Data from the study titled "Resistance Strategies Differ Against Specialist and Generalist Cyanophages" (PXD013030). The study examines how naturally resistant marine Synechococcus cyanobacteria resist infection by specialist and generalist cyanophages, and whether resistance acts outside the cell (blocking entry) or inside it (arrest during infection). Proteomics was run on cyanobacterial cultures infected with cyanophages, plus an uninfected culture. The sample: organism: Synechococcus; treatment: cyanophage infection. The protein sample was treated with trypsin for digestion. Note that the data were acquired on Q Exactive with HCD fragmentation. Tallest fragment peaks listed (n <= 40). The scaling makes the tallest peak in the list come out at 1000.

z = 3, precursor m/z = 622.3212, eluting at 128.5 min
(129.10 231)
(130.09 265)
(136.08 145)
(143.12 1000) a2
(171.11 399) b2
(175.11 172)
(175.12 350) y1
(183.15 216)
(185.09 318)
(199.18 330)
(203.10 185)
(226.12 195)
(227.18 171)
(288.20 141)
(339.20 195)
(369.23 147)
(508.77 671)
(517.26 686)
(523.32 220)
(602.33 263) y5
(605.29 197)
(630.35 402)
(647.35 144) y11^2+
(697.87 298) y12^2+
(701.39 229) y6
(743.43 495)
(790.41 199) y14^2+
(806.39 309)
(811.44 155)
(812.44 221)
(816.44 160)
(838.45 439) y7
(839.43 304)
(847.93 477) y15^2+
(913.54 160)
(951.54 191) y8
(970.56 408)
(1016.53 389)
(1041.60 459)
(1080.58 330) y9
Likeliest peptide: AVDGQTNVEIHVLQGER (99%)
Elemental formula: C78H129N25O28
Theoretical neutral mass: 1863.9439 Da
Mass error: -1.1 ppm
Observed mass: 1863.942 Da
Termini: one end was not made by the enzyme
Order not fixed by the main ion series: A1-V2, G4-Q5, N7-V8, L13-E16